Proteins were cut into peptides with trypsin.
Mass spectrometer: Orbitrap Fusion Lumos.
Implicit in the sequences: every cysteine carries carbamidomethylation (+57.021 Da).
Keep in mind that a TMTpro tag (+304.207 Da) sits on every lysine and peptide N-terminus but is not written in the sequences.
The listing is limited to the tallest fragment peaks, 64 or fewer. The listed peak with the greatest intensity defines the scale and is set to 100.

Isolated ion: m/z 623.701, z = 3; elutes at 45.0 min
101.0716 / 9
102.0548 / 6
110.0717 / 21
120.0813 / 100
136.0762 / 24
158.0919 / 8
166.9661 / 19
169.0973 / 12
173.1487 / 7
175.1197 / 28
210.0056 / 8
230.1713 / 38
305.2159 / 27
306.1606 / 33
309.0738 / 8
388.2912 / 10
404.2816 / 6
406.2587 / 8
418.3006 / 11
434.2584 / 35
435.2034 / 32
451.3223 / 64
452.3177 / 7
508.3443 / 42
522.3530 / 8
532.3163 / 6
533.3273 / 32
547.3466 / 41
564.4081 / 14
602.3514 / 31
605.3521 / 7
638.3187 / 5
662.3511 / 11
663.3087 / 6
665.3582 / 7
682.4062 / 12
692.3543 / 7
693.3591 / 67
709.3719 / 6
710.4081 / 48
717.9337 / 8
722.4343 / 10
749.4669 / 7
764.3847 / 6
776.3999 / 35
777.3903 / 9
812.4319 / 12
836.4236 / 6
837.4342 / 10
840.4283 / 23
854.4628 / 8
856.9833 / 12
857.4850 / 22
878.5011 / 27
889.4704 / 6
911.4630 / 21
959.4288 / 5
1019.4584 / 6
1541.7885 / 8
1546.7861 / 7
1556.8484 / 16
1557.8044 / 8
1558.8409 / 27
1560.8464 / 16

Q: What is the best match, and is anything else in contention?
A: LKQDILDEMR
How sure: high, 99%
Next best: none

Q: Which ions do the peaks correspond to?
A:
175.1197 → y1
306.1606 → y2
435.2034 → y3
663.3087 → y5
776.3999 → y6
418.3006 → b1
547.3466 → b4++
158.0919 → y1-NH3
101.0716 → immonium Q
102.0548 → immonium E
305.2159 → tag ion

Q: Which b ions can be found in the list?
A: b1 and b4.

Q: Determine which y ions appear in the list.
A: y1, y2, y3, y5 and y6.

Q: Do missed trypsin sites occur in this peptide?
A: Total missed: 1 (after K2).

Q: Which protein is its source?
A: Protein enabled homolog (Enah, Q03173), residues 769 to 778.